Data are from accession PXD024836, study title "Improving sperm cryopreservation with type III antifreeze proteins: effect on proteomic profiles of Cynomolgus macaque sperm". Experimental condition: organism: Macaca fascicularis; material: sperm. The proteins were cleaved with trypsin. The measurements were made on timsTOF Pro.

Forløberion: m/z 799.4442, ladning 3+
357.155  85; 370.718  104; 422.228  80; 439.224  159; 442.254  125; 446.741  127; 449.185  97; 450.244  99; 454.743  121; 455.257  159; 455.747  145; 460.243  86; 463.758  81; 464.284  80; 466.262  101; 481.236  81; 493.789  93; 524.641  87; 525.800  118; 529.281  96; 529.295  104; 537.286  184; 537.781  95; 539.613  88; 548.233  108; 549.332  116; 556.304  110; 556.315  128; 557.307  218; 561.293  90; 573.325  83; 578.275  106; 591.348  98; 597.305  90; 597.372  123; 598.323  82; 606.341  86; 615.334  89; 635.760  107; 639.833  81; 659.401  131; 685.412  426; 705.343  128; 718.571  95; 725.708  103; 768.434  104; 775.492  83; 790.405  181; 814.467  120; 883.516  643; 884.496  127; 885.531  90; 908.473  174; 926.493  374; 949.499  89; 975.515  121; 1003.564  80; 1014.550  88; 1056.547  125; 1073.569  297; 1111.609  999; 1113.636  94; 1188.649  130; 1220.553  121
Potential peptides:
  ALQNK[Carbamyl]GISAFLVPMPTPGLTLGK | less likely, 25%
  [Carbamyl]-ALQNKGISAFLVPMPTPGLTLGK | less likely, 15%
Too few site-determining ions to place the modification firmly.
Measured neutral mass: 2395.311 Da
Fragment assignments for the first candidate: 685.412 y7; 883.516 y9; 442.254 y9^2; 1014.550 y10; 1111.609 y11; 556.315 y11^2; 598.323 b5; 768.434 b7; 926.493 b9; 463.758 b9^2; 1073.569 b10; 537.286 b10^2; 908.473 b9-18; 454.743 b9-18^2; 1056.547 b10-17; 466.262 PTPGL internal